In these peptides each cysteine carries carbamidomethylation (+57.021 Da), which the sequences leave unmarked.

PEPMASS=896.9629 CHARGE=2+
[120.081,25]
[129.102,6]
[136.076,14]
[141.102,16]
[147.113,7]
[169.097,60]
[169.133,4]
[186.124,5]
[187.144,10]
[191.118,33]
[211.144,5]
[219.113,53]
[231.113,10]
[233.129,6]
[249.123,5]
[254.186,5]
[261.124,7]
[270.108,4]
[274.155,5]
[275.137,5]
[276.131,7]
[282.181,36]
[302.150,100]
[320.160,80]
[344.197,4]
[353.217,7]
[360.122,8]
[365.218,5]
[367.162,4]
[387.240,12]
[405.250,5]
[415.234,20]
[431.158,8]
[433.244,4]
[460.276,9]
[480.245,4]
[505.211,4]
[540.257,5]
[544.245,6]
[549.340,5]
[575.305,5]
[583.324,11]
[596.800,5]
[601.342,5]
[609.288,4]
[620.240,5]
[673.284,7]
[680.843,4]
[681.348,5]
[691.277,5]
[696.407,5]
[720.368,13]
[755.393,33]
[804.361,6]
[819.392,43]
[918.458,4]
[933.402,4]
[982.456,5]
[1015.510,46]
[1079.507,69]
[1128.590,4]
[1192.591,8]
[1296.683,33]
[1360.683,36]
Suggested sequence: AFTLPALPYPM[Oxidation]DALEK [98%]
Molecular formula: C84H129N17O24S
Calculated monoisotopic mass: 1791.9117 Da
Error: -0.3 ppm
Intensity explained: 88%
Source protein: Superoxide dismutase (D9Q98_003245, A0A9D4YZ89)
Protein's organism: Chlorella vulgaris
Precursor neutral mass: 1791.911 Da
Specificity: one end was not made by the enzyme
Order not shown by the fragments: A1-F2, P5-A6, P10-M11, A13-E15
Peak labels:
- 147.113: y1
- 460.276: y4
- 575.305: y5
- 819.392: y7
- 982.456: y8
- 1079.507: y9
- 540.257: y9²⁺
- 1192.591: y10
- 596.800: y10²⁺
- 1360.683: y12
- 680.843: y12²⁺
- 219.113: b2
- 320.160: b3
- 433.244: b4
- 129.102: y1-H2O
- 755.393: y7-CH4SO
- 918.458: y8-CH4SO
- 1015.510: y9-CH4SO
- 1128.590: y10-CH4SO
- 1296.683: y12-CH4SO
- 302.150: b3-H2O
- 415.234: b4-H2O
- 583.324: b6-H2O
- 696.407: b7-H2O
- 191.118: a2
- 405.250: a4
- 141.102: int PA-CO
- 169.097: int PA
- 211.144: int LP
- 231.113: int FT-H2O
- 233.129: int PY-CO
- 249.123: int FT
- 261.124: int PY
- 282.181: int LPA
- 360.122: int PM[Oxidation]D
- 431.158: int PM[Oxidation]DA
- 505.211: int PYPM[Oxidation]
- 544.245: int PM[Oxidation]DAL
- 620.240: int PYPM[Oxidation]D
- 673.284: int PM[Oxidation]DALE
- 691.277: int PYPM[Oxidation]DA
- 120.081: F immonium
- 136.076: Y immonium
- 681.348: y12²⁺ 13C

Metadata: The sample originates from Chlorella vulgaris. The study compares protein extraction from the green alga Chlorella vulgaris by classical microwave treatment and by a self-developed spark discharge (plasma), and looks at protein modifications to judge which method is gentler. Proteins were recovered from the supernatant and the pellet, processed either directly after treatment or after 2 h incubation on ice. Recorded for this sample: material: whole cells; treatment: spark discharge; extract: pellet; time: directly processed. Protease: trypsin. Mass spectrometer: Q Exactive. Fragmentation method: HCD.